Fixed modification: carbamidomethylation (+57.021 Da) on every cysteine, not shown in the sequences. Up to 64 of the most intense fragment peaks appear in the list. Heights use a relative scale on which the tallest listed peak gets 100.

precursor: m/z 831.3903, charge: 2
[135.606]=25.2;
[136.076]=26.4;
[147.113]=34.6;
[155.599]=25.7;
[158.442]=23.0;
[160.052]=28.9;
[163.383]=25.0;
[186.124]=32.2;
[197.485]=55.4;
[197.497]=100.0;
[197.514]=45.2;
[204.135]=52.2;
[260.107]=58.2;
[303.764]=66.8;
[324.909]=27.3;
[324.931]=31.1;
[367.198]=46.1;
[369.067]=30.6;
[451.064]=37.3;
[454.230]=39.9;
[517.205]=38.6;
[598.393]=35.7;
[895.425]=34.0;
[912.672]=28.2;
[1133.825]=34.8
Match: VCQELHNQQASYGK [99%]
Modified residues: only the fixed ones; Calculated monoisotopic mass: 1660.7628 Da; Precursor error: +2.0 ppm; Share of listed intensity explained: 37%; Bond coverage: 7 of 13; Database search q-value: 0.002; Protein: Serotransferrin (TF, P27425); Position in protein: 624-637; Taxon: Equus caballus; Measured neutral mass: 1660.766 Da; Cleavage: one end was not made by the enzyme; Order not fixed by the main ion series: V1-C2, Q3-E4, L5-H6, N7-A10
Assignments: {"260.107": "b_2", "204.135": "y_2", "367.198": "y_3", "454.230": "y_4", "517.205": "b_4", "147.113": "y_1", "895.425": "y_8", "186.124": "y_2-H2O", "136.076": "immonium Y"}

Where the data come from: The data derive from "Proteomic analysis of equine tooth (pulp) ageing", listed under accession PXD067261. Biological source: Equus caballus. Enzyme used for proteolysis: trypsin. The instrument used was Q Exactive HF.